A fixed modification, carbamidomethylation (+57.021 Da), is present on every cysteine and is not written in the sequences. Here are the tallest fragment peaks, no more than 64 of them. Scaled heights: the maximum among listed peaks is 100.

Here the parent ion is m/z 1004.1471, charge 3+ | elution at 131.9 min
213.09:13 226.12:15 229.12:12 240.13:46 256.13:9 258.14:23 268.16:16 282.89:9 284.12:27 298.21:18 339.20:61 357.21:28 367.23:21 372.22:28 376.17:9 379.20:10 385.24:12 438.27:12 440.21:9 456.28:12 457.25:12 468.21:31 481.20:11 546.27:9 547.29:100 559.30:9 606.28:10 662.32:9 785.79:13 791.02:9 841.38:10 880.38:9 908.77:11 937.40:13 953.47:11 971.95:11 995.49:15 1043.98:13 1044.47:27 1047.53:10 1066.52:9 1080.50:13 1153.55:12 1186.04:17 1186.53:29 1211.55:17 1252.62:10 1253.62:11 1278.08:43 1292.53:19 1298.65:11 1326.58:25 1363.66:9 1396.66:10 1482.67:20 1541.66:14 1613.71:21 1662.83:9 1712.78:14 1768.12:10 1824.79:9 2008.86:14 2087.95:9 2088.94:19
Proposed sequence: VVVSAPSPDAPMFVMGVN(deam)EEKYDPATMK
Confidence in the match: 0.99
Runners-up: nothing close
Elemental formula: C133H208N30O43S3; Monoisotopic mass: 3009.4174 Da; Error: +0.7 ppm; Share of listed intensity explained: 58%; Bond coverage: 14 of 27; Protein: Glyceraldehyde-3-phosphate dehydrogenase (GAPDHS, A0A671WFH9); Residues: 118-145; Protein's organism: Sparus aurata; Observed mass: 3009.419 Da
What each peak is: y3 at 379.20, y5 at 547.29, y6 at 662.32, y8 at 953.47, y10 at 1211.55, y10++ at 606.28, y11 at 1326.58, y13 at 1482.67, y14 at 1613.71, y15 at 1712.78, y18 at 2087.95, y18++ at 1044.47, y21++ at 1186.04, y23++ at 1278.08, b3 at 298.21, b4 at 385.24, b5 at 456.28, b13 at 1298.65, b4-H2O at 367.23, b5-H2O at 438.27, internal VSA-H2O at 240.13, internal SAP at 256.13, internal VSA at 258.14, internal PDA at 284.12, internal VVSA at 357.21, internal PMF at 376.17, internal PSPDA at 468.21, y21++ M+1 at 1186.53, y18 M+1 at 2088.94

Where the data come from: The specimen is from Sparus aurata. Digestion: trypsin. Measured on Q Exactive.